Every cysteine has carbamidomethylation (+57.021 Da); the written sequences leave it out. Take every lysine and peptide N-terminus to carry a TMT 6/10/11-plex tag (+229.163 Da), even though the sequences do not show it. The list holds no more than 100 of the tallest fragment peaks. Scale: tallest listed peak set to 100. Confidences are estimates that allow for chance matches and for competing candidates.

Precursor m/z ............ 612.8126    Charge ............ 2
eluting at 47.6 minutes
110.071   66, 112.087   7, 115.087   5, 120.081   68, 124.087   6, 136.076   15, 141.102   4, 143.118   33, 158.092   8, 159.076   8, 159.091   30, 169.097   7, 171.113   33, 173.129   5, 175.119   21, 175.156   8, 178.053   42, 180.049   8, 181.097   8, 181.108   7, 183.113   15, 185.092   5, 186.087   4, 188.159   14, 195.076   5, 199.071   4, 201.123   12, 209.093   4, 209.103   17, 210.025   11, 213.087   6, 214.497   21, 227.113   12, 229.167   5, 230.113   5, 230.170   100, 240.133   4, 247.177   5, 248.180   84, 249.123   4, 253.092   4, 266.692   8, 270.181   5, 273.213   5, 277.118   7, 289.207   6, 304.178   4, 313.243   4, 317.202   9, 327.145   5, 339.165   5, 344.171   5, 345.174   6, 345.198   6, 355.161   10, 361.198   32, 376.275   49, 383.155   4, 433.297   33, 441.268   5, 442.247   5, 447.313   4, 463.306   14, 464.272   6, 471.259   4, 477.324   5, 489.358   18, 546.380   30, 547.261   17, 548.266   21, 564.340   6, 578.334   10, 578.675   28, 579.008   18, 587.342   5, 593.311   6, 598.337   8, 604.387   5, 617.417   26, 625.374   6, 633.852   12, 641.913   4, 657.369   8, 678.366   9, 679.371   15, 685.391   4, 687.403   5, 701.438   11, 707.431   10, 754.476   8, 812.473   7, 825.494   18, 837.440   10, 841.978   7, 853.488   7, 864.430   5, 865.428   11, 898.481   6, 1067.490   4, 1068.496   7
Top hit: SFVDGEWR - probable, 95%
PTMs: only the fixed ones
Elemental formula: C53[13C]4H82N13[15N]O16
Calculated monoisotopic mass: 1223.6138 Da
Mass error: -2.6 ppm
Matched intensity: 24%
Bonds covered: 5 of 7
Order not shown by the fragments: V3-D4, G5-E6
Ions assigned:
mz,ion
230.170,intact tag
120.081,immonium F
361.198,y2
159.091,immonium W
175.119,y1
547.261,y4
317.202,b1
678.366,b4
158.092,y1-NH3
112.087,immonium R-NH3
289.207,a1
464.272,b2
864.430,b6
344.171,y2-NH3

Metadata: Digestion enzyme: trypsin.